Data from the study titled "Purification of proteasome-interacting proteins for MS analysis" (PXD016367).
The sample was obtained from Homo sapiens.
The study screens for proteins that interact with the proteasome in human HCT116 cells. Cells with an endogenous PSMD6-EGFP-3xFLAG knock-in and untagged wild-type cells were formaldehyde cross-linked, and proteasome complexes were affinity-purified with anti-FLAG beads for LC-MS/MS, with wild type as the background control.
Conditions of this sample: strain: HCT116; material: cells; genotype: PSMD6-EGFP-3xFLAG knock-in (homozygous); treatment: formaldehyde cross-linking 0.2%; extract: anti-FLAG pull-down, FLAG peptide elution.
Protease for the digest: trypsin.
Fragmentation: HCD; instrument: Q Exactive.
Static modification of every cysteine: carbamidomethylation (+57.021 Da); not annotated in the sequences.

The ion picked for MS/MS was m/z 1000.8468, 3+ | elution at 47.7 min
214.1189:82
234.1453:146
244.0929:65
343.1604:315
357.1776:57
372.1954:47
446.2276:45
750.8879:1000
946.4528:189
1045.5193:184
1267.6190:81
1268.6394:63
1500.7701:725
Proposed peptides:
- WTGQNVSVIQKTSAQPFDLQIYHPSR (45%)
- GGEVITASFDGETHSIQLPPVNSASFALR (5%)
Neutral mass: 2999.519 Da
Peak labels for the leading candidate: b14 1500.7701, b14^2 750.8879, internal NV 214.1189, internal DLQ 357.1776